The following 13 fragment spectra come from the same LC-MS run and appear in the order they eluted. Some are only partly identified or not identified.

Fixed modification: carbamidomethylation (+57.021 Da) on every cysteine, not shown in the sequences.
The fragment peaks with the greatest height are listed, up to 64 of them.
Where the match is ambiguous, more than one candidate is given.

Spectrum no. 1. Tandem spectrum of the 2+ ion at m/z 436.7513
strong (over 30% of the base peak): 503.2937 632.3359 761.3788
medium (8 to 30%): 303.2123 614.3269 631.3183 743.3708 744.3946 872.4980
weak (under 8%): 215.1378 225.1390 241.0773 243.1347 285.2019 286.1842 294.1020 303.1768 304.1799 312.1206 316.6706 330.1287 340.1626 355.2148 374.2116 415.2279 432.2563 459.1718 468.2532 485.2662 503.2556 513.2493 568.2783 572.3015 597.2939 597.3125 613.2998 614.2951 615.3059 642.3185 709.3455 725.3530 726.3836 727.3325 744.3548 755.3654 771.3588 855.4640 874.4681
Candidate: KLQEAQR
Confidence in the match: 90%
Could also be: none
Annotated peaks: 303.1768 -> y2 +QR, 374.2116 -> y3 +A, 503.2556 -> y4 +E, 631.3183 -> y5 +Q, 744.3946 -> y6 +L, 613.2998 -> y5-H2O, 614.2951 -> y5-NH3, 726.3836 -> y6-H2O, 872.4980 -> precursor
Probably mixed in: IEEAEKR [z=2] - 243.1347 -> b2, 303.2123 -> y2, 432.2563 -> y3, 503.2937 -> y4, 632.3359 -> y5, 761.3788 -> y6

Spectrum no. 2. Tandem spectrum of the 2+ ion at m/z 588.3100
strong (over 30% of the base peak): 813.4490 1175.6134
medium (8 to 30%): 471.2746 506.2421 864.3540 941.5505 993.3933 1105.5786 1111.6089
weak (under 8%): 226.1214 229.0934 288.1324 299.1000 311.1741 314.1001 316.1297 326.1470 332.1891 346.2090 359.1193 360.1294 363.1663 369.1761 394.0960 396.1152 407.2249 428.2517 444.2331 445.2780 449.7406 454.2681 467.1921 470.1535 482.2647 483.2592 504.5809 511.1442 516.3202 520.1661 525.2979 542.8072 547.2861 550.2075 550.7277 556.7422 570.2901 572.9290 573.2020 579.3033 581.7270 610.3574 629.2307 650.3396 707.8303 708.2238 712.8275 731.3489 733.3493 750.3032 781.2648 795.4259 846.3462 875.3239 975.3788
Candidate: SM[Oxidation]KPAEALANK
Confidence in the match: 99%
Could also be: none
Annotated peaks: 332.1891 -> y3 +ANK, 445.2780 -> y4 +L, 516.3202 -> y5 +A, 813.4490 -> y8 +PAE, 407.2249 -> y8²⁺, 941.5505 -> y9 +K, 471.2746 -> y9²⁺, 363.1663 -> b3 +SM[Oxidation]K, 731.3489 -> b7, 428.2517 -> y4-NH3, 795.4259 -> y8-H2O, 506.2421 -> b10-H2O²⁺, 579.3033 -> precursor-H2O²⁺, 1175.6134 -> precursor, 369.1761 -> internal PAEA, 482.2647 -> internal PAEAL

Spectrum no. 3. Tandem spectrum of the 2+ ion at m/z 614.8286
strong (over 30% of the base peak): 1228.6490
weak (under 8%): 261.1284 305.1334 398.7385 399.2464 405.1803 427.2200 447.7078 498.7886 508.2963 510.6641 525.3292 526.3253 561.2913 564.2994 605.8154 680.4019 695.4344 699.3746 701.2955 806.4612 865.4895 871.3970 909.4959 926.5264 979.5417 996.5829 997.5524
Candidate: TMAETGLPRPR
Confidence in the match: 90%
Could also be: none
Annotated peaks: 525.3292 -> y4, 695.4344 -> y6 +GL, 398.7385 -> y7²⁺ +T, 498.7886 -> y9²⁺ +AE, 564.2994 -> y10²⁺ +M, 508.2963 -> y4-NH3, 979.5417 -> y9-NH3, 605.8154 -> precursor-H2O²⁺, 1228.6490 -> precursor

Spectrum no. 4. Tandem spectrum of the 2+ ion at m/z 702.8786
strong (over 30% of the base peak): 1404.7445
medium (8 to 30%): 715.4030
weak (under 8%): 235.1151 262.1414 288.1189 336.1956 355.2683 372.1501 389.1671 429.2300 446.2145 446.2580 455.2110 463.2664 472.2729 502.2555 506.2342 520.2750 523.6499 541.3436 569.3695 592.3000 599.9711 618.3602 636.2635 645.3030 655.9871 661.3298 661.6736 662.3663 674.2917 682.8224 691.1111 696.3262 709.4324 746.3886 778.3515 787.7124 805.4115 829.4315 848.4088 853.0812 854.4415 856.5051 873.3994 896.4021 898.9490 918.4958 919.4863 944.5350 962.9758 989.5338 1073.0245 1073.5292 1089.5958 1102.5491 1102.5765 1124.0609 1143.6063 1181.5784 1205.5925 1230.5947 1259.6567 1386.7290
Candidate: RLIASPAFSAEDK
Confidence in the match: 90%
Could also be: none
Annotated peaks: 262.1414 -> y2 +DK, 696.3262 -> y6, 541.3436 -> b5, 709.4324 -> b7 +PA, 856.5051 -> b8 +F, 472.2729 -> b9²⁺ +S, 1143.6063 -> b11 +AE, 463.2664 -> b9-H2O²⁺, 1404.7445 -> precursor
Probably mixed in: VTTDALDAVGNTTK [z=2] - 520.2750 -> y5, 805.4115 -> y8, 918.4958 -> y9, 989.5338 -> y10

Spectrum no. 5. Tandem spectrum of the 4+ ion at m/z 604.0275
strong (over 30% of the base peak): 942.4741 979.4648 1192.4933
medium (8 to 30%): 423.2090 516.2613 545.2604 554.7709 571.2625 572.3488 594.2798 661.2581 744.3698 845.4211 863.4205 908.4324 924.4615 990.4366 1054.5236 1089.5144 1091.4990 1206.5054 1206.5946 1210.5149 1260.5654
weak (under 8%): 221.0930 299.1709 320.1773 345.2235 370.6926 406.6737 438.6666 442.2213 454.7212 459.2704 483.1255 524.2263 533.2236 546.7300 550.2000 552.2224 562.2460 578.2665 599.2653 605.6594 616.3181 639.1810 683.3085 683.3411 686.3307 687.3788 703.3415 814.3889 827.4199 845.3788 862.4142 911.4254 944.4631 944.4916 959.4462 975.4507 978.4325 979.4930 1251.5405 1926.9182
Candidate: GYM[Oxidation]TTIHSYTGDQPTLDTMHK
Confidence in the match: 90%
Could also be: none
Annotated peaks: 516.2613 -> y4, 744.3698 -> y6 +LD, 845.4211 -> y7 +T, 942.4741 -> y8 +P, 221.0930 -> b2 +GY, 683.3085 -> b6, 924.4615 -> y8-H2O, 1926.9182 -> y17-H2O, 1210.5149 -> b11-H2O

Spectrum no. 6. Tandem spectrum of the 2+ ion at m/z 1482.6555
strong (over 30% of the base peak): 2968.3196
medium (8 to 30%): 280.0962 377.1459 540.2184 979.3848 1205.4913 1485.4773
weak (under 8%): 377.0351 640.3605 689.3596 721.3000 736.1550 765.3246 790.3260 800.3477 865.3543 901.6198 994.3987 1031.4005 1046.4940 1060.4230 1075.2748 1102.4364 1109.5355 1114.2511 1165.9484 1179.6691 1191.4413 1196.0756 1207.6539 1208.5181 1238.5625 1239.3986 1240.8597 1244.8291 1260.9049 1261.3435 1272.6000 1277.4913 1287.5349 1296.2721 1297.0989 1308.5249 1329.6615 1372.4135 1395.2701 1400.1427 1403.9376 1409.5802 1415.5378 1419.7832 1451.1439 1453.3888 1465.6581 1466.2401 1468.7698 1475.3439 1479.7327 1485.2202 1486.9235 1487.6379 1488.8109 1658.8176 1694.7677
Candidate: TCDIKDPSQNIVWTTPEGGGGPNYPNM[Oxidation]
Confidence in the match: 90%
Could also be: none
Annotated peaks: 280.0962 -> y2 +NM[Oxidation], 377.1459 -> y3 +P, 540.2184 -> y4 +Y, 865.3543 -> y8, 979.3848 -> y10 +GG, 1205.4913 -> y12 +PE, 1272.6000 -> b11, 1400.1427 -> b26²⁺

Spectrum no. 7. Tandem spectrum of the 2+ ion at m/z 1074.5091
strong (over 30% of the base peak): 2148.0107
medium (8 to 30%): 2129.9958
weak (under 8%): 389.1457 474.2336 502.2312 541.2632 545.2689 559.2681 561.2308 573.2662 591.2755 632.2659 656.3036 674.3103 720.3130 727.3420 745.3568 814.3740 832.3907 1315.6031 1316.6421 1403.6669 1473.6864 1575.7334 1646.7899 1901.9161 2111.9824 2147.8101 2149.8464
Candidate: WSDIATASPESGLIESEEAR
Confidence in the match: 90%
Could also be: none
Annotated peaks: 591.2755 -> y5, 720.3130 -> y6 +E, 1316.6421 -> y12, 1403.6669 -> y13 +S, 1575.7334 -> y15 +TA, 1646.7899 -> y16 +A, 389.1457 -> b3 +WSD, 502.2312 -> b4 +I, 573.2662 -> b5 +A, 674.3103 -> b6 +T, 745.3568 -> b7 +A, 832.3907 -> b8 +S, 1315.6031 -> b13, 656.3036 -> b6-H2O, 727.3420 -> b7-H2O, 814.3740 -> b8-H2O, 474.2336 -> a4, 545.2689 -> a5, 2148.0107 -> precursor

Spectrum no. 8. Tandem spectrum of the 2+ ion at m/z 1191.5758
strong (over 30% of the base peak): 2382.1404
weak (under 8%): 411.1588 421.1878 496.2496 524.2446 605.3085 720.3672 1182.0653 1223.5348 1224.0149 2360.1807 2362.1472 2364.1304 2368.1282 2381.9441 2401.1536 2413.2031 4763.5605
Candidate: DHTGLPVTVADDPLSCVALGCGK
Confidence in the match: 60%
Could also be: none
Annotated peaks: 421.1878 -> y4, 605.3085 -> y6 +AL, 411.1588 -> b4, 524.2446 -> b5 +L, 720.3672 -> b7 +PV, 496.2496 -> a5, 2382.1404 -> precursor

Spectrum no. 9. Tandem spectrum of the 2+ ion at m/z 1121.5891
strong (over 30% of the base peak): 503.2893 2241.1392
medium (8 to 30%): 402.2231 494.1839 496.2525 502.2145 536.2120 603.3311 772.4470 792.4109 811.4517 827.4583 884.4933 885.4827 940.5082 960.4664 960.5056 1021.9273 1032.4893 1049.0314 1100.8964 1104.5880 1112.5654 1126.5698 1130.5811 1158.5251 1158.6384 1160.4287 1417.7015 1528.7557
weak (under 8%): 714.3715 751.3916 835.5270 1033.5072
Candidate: LSNIASQIGDLVAQSNQTGPTK
Confidence in the match: 90%
Could also be: none
Annotated peaks: 503.2893 -> y5, 960.4664 -> y9, 1130.5811 -> y11 +VA, 714.3715 -> b7, 827.4583 -> b8 +I, 884.4933 -> b9 +G, 1112.5654 -> precursor-H2O²⁺

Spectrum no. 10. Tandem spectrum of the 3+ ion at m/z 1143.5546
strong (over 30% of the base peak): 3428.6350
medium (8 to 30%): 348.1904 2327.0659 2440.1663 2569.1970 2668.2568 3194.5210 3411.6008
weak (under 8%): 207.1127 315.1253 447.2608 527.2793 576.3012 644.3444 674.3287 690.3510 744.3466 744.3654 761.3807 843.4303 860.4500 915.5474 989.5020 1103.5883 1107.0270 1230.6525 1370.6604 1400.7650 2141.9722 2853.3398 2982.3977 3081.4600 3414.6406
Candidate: AYLVENAVELDDDAM[Oxidation]EAYLGGEEPSIETIKK
Confidence in the match: 90%
Could also be: none
Annotated peaks: 915.5474 -> y8, 1230.6525 -> y11 +GEE, 644.3444 -> y12²⁺ +G, 1400.7650 -> y13 +L, 2327.0659 -> y21, 2440.1663 -> y22 +L, 2569.1970 -> y23 +E, 2668.2568 -> y24 +V, 2853.3398 -> y26 +NA, 2982.3977 -> y27 +E, 3081.4600 -> y28 +V, 3194.5210 -> y29 +L, 348.1904 -> b3 +AYL, 447.2608 -> b4 +V, 576.3012 -> b5 +E, 690.3510 -> b6 +N, 761.3807 -> b7 +A, 860.4500 -> b8 +V, 989.5020 -> b9 +E, 2141.9722 -> b19, 744.3654 -> b7-NH3, 843.4303 -> b8-NH3, 207.1127 -> a2, 3428.6350 -> precursor

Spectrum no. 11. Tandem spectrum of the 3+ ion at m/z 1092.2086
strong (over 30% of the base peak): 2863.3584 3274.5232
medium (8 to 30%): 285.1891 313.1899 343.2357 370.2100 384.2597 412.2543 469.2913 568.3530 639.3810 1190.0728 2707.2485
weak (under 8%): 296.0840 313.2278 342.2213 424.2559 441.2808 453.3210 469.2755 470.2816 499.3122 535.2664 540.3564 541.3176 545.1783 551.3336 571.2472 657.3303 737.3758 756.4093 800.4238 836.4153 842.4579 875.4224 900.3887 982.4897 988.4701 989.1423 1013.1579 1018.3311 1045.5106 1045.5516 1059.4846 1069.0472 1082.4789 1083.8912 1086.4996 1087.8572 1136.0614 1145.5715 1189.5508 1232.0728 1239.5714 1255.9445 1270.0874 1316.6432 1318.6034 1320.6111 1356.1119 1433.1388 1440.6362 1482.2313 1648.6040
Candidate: AAVAVGVACVFIETHPDPDNAPSDGPNMVPVK
Confidence in the match: 90%
Could also be: none
Annotated peaks: 343.2357 -> y3 +PVK, 875.4224 -> y17²⁺, 1318.6034 -> y24²⁺, 2707.2485 -> y25 +A, 2863.3584 -> y27 +GV, 313.1899 -> b4, 412.2543 -> b5 +V, 469.2755 -> b6 +G, 568.3530 -> b7 +V, 639.3810 -> b8 +A, 1045.5516 -> b11 +CVF, 1059.4846 -> b21-NH3²⁺, 384.2597 -> a5, 441.2808 -> a6

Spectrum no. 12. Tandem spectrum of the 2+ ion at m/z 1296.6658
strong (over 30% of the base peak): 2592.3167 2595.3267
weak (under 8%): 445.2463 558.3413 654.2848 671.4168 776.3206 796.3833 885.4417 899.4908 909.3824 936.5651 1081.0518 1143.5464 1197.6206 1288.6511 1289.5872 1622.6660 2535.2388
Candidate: NSGTIGGNIANGSPIGDMPPALIAAGAR
Confidence in the match: 60%
Could also be: none
Annotated peaks: 445.2463 -> y5, 558.3413 -> y6 +I, 671.4168 -> y7 +L, 936.5651 -> y10 +PPA, 885.4417 -> b10, 1143.5464 -> b13 +NGS, 796.3833 -> b9-H2O, 2592.3167 -> precursor

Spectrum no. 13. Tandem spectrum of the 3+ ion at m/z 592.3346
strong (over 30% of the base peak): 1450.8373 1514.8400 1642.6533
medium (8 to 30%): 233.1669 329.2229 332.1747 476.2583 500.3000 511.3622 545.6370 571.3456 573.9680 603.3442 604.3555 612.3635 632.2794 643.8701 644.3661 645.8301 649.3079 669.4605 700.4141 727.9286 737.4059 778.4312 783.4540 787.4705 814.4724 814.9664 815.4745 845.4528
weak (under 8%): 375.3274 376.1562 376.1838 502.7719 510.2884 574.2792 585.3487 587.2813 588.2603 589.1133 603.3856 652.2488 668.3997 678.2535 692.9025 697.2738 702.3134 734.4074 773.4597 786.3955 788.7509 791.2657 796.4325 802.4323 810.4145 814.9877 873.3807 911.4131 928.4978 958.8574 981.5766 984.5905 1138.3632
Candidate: FLDLM[Oxidation]RPLGLVELSR
Confidence in the match: 90%
Could also be: none
Annotated peaks: 603.3442 -> y5, 773.4597 -> y7 +GL, 643.8701 -> y11²⁺, 700.4141 -> y12²⁺ +L, 1514.8400 -> y13 +D, 814.4724 -> y14²⁺ +L, 376.1838 -> b3 +FLD, 585.3487 -> y5-H2O, 1450.8373 -> y13-CH4SO, 233.1669 -> a2, 376.1562 -> internal DLM[Oxidation], 644.3661 -> y11²⁺ 13C

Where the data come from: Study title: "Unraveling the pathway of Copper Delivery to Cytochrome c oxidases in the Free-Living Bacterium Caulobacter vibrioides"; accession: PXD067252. Species of origin: Caulobacter vibrioides NA1000. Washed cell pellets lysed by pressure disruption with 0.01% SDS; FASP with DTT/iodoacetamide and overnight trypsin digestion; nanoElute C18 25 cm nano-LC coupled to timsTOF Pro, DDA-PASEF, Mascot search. Recorded for this sample: strain: NA1000; material: whole cells. The proteins underwent trypsin digestion. Instrument | timsTOF Pro.